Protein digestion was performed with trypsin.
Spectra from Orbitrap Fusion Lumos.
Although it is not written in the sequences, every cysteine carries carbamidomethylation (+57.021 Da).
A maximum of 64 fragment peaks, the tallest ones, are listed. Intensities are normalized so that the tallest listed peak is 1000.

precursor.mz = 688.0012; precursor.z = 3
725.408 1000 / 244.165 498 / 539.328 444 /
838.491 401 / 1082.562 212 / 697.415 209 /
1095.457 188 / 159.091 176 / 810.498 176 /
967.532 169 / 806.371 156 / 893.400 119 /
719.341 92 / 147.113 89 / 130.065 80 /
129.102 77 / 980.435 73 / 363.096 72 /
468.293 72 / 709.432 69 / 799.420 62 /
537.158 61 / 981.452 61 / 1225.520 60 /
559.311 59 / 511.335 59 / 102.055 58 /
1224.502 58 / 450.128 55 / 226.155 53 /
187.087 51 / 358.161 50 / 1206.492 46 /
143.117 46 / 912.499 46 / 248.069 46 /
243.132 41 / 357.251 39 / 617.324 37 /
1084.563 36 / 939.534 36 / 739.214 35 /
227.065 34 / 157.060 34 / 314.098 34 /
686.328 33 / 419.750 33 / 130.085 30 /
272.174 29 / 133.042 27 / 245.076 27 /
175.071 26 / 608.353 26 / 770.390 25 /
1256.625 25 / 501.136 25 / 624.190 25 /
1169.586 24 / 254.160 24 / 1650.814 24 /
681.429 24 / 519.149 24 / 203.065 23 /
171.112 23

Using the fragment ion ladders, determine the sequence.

With a charge of 3+, the precursor at m/z 688.0012 amounts to 2060.982 Da as a neutral molecule.

Series: y; read from: C-terminus; start: water plus a proton (19.018):
y1 147.113: +128.095 = K
y2 244.165: +97.052 = P
y3 357.251: +113.086 = L/I
y5 559.311: +202.060 = possibly A + M, or D + S (order not shown)
y6 719.341: +160.030 = C(+57.02)
y7 806.371: +87.030 = S
y8 893.400: +87.029 = S
y9 980.435: +87.035 = S
y10 1095.457: +115.022 = D
y11 1224.502: +129.045 = E
Subtracting the last y ion from MH+: 837.49 = unidentified residues

Start at 1.007 (a proton) and follow the b series from the N-terminus:
b2 254.160: +253.153 = possibly P + R (order not shown)
b4 468.293: +214.133 = possibly L/I + T (order not shown)
b5 539.328: +71.035 = A
b6 725.408: +186.080 = W
b7 838.491: +113.083 = L/I
b8 967.532: +129.041 = E
b9 1082.562: +115.030 = D
b10 1169.586: +87.024 = S
b11 1256.625: +87.039 = S

What the steps support is [253.153 Da][214.133 Da]AWLEDSSSC[202.060 Da]LPK; they leave the rest open. Each L may be isoleucine.

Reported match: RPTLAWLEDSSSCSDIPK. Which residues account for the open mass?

RP accounts for the 253.153 gap (calc. 253.154).
TL accounts for the 214.133 gap (calc. 214.132).
SD accounts for the 202.060 gap (calc. 202.059).
Total: 2060.984 Da calculated, 2060.982 Da from the precursor.

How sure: almost certain
Annotated peaks:
| m/z | ion |
|---|---|
| 725.41 | b6 |
| 244.17 | y2 |
| 539.33 | b5 |
| 838.49 | b7 |
| 1082.56 | b9 |
| 697.42 | a6 |
| 1095.46 | y10 |
| 159.09 | imm W |
| 810.50 | a7 |
| 967.53 | b8 |
| 806.37 | y7 |
| 893.40 | y8 |
| 719.34 | y6 |
| 147.11 | y1 |
| 129.10 | y1-H2O |
| 980.44 | y9 |
| 363.10 | int CSD |
| 468.29 | b4 |
| 559.31 | y5 |
| 511.34 | a5 |
| 102.06 | imm E |
| 1224.50 | y11 |
| 450.13 | int SCSD |
| 226.16 | y2-H2O |
| 358.16 | int LED |
| 1206.49 | y11-H2O |
| 248.07 | int SC |
| 243.13 | int LE |
| 357.25 | y3 |
| 939.53 | a8 |
| 227.07 | int ED-H2O |
| 157.06 | int SS-H2O |
| 419.75 | b7++ |
| 130.09 | y1-NH3 |
| 133.04 | imm C(cam) |
| 245.08 | int ED |
| 175.07 | int SS |
| 1256.63 | b11 |
| 1169.59 | b10 |
| 254.16 | b2 |
| 203.07 | int DS |